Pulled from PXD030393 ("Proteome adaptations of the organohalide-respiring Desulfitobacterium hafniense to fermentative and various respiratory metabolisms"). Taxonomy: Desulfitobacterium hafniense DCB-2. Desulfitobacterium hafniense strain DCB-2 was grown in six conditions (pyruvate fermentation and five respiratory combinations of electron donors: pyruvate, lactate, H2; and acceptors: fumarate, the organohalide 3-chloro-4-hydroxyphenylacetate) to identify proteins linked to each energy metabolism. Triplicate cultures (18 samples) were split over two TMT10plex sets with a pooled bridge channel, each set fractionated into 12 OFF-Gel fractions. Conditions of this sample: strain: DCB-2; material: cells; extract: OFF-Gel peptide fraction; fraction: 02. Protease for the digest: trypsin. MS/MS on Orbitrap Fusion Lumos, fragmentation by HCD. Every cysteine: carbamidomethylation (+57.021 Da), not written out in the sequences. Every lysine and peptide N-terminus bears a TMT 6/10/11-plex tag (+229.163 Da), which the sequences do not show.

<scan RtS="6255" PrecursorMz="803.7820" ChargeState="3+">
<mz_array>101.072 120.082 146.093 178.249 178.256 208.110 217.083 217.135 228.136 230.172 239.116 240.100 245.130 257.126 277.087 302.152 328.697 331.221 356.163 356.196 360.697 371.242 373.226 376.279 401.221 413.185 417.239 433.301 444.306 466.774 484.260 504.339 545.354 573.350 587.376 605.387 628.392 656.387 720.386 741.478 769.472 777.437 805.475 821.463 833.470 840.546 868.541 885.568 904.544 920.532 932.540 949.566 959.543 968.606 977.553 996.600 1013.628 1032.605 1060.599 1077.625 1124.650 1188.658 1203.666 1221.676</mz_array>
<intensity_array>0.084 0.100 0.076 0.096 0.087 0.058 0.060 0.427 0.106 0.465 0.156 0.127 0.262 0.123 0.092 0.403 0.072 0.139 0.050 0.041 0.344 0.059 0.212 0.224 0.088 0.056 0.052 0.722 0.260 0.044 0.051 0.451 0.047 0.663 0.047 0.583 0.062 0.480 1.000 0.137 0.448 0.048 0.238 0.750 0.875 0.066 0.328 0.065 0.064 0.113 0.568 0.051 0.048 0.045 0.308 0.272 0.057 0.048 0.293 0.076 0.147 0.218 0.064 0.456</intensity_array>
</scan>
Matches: {"TLEM(ox)IVQQPFGVTDTAGK": 0.99}
Modified residues: oxidation on M4 | Formula: C101[13C]8H179N23[15N]2O33S | Bond coverage: 15 of 17 | Source protein: Small ribosomal subunit protein uS9 (rpsI, B8FW05) | Position in protein: 44-61 | Protein's organism: Desulfitobacterium hafniense | Precursor neutral mass: 2408.324 Da | Order not fixed by the main ion series: P9-F10, T13-D14
Matched peaks:
101.072	immonium Q
120.082	immonium F
217.083	TD internal
217.135	PF-CO internal
228.136	VQ internal
230.172	tag ion
245.130	PF internal
257.126	QQ internal
277.087	EM(ox) internal
302.152	PFG internal
331.221	b1
356.196	VQQ internal
376.279	y1
401.221	PFGV internal
433.301	y2
444.306	b2
504.339	y3
545.354	a3
573.350	b3
587.376	y4-H2O
605.387	y4
656.387	b4-CH4SO
720.386	b4
769.472	b5-CH4SO
805.475	a5
821.463	y6
833.470	b5
868.541	b6-CH4SO
904.544	a6
920.532	y7
932.540	b6
959.543	y8-H2O
977.553	y8
996.600	b7-CH4SO
1032.605	a7
1060.599	b7
1188.658	b8
1203.666	y10-H2O
1221.676	y10